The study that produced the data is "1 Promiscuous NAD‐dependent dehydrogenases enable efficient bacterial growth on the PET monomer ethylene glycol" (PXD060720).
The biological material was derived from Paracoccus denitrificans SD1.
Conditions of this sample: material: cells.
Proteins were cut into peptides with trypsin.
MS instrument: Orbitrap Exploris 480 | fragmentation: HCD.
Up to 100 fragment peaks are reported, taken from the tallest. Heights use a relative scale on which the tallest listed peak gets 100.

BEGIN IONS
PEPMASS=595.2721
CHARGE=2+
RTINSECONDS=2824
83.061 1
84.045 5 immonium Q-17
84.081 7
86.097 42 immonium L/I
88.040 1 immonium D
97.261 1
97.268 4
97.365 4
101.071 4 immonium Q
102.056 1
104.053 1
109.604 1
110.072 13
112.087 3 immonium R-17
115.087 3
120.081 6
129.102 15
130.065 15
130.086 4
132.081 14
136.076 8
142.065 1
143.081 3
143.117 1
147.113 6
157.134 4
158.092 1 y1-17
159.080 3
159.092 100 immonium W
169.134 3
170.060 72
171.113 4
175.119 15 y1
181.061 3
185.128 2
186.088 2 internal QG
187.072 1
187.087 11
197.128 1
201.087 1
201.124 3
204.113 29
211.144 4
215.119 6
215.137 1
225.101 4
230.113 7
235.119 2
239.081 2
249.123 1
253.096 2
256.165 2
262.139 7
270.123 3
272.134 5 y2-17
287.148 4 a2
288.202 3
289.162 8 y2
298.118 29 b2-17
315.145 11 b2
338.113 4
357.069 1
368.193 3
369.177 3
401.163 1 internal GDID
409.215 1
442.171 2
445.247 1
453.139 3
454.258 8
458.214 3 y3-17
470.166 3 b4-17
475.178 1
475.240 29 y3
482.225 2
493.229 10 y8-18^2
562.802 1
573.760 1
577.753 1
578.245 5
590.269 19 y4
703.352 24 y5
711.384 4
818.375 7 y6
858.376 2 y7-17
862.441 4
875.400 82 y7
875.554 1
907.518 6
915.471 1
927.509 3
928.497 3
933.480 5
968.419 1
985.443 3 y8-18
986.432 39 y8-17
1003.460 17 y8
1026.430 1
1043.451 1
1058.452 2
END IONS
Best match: WQGDIDWNR
Reliability: 99%
Other candidates: none found
Chemical formula: C53H72N16O16
Error: -1.3 ppm
Bond coverage: 8 of 8
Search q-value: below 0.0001
Taxon: Paracoccus denitrificans